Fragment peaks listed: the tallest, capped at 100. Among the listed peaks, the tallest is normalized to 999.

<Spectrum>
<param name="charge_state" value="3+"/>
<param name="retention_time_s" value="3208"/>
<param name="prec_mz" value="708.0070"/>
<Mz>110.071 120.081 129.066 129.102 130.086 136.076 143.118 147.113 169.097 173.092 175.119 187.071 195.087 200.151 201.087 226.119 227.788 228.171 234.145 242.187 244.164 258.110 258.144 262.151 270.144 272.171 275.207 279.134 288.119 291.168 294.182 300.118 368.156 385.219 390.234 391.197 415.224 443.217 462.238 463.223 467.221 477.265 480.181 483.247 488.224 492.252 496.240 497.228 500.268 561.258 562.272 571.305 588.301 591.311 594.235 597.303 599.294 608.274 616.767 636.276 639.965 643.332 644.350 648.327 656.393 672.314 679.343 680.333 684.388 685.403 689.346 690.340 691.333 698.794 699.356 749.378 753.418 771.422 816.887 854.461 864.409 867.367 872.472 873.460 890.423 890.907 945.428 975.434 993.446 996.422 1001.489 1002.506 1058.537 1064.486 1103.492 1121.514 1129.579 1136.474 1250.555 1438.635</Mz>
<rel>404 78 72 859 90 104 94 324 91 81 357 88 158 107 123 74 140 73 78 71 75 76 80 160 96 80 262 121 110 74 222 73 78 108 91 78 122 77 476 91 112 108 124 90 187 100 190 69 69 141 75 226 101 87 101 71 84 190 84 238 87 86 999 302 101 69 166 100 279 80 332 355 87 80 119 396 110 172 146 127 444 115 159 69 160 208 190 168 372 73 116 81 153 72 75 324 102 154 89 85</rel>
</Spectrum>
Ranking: {"KLEEALSTEGAEDTGNSDKK": "99%"}
Modified residues: none
Intensity explained: 42%
Bond coverage: 17 of 19
From protein: Protein phosphatase 1G (Ppm1g, Q61074)
Protein positions: 518-537
Precursor neutral mass: 2120.999 Da
Fragment ions:
- y1, 147.113
- y2, 275.207
- y3, 390.234
- y4, 477.265
- y5, 591.311
- y6, 648.327
- y7, 749.378
- y8, 864.409
- y9, 993.446
- y9^2, 497.228
- y10, 1064.486
- y11, 1121.514
- y11^2, 561.258
- y12, 1250.555
- y14, 1438.635
- b2, 242.187
- b4, 500.268
- b5, 571.305
- b6, 684.388
- b7, 771.422
- b8, 872.472
- b10, 1058.537
- b11, 1129.579
- y1-H2O, 129.102
- y1-NH3, 130.086
- y9-H2O, 975.434
- y9-H2O^2, 488.224
- y11-H2O, 1103.492
- y12-H2O^2, 616.767
- b4-NH3, 483.247
- b7-H2O, 753.418
- b8-H2O, 854.461
- b9-H2O^2, 492.252
- a6, 656.393
- internal EGA, 258.110
- internal TEG, 288.119
- internal LEEA, 443.217

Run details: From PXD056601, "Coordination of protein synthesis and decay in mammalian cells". Taxonomy: Mus musculus. The peptides result from digestion with trypsin. MS2 spectra: HCD, acquired on Orbitrap Exploris 480.